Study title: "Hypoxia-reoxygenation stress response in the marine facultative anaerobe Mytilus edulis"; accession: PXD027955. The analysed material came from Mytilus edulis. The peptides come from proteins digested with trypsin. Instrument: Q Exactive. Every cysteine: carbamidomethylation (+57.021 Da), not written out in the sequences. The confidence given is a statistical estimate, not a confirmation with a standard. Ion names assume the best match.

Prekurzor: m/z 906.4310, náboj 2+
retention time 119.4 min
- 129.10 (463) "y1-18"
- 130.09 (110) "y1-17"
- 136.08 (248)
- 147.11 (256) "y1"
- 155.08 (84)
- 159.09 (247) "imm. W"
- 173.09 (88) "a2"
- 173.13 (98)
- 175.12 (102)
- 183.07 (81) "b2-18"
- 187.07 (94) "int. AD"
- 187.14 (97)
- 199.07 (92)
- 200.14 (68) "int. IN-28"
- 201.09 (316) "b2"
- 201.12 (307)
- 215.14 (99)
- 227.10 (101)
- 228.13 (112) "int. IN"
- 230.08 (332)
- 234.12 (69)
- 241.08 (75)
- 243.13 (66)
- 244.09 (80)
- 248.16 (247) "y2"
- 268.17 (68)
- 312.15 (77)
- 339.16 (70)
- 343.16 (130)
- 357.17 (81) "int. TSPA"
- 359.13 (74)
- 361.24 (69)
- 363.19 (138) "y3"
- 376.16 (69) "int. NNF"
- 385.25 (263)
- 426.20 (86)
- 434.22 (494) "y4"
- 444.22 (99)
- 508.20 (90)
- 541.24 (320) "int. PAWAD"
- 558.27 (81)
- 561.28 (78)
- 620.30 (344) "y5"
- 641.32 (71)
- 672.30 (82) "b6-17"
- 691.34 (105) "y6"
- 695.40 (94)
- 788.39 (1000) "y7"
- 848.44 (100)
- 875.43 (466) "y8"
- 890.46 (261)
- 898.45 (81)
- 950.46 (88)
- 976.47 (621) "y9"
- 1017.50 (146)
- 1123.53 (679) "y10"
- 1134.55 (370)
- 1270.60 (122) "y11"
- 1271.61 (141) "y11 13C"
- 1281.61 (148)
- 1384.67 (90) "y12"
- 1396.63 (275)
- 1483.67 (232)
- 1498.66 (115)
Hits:
* EAINNFFTSPAWADTK (confidence 99%)
Modified residues: none
Formula: C83H118N20O26
Precursor mass error: -2.9 ppm
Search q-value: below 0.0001
Neutral mass: 1810.847 Da
Residues whose order the peaks leave open: E1-A2, I3-N4